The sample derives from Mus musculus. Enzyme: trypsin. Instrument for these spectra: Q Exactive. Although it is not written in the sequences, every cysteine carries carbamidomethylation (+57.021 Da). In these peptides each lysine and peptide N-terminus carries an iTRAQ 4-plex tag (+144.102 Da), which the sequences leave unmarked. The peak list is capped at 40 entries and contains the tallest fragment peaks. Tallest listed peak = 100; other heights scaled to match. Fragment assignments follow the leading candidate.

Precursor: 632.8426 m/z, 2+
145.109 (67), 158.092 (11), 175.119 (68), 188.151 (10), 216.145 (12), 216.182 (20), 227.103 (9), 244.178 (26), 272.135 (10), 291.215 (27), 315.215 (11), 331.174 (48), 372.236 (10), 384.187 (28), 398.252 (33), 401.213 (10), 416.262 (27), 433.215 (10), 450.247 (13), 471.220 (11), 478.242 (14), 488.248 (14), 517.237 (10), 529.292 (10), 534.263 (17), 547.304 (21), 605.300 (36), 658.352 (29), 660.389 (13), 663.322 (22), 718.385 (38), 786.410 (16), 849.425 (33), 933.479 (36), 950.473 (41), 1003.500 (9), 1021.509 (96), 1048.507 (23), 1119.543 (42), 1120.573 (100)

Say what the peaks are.
m/z 175.119: y1 +R
m/z 433.215: y4 +GSN
m/z 534.263: y5 +T
m/z 605.300: y6 +A
m/z 718.385: y7 +L
m/z 849.425: y8 +M
m/z 950.473: y9 +T
m/z 1021.509: y10 +A
m/z 244.178: b1 +V
m/z 315.215: b2 +A
m/z 416.262: b3 +T
m/z 547.304: b4 +M
m/z 660.389: b5 +L
m/z 158.092: y1-NH3
m/z 272.135: y2-NH3
m/z 517.237: y5-NH3
m/z 1003.500: y10-H2O
m/z 398.252: b3-H2O
m/z 529.292: b4-H2O
m/z 216.182: a1
m/z 145.109: whole tag

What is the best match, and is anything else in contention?
VATMLATGSNR (99%)

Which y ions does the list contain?
y1, y4, y5, y6, y7, y8, y9 and y10.

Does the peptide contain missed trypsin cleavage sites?
Missed cleavages: none.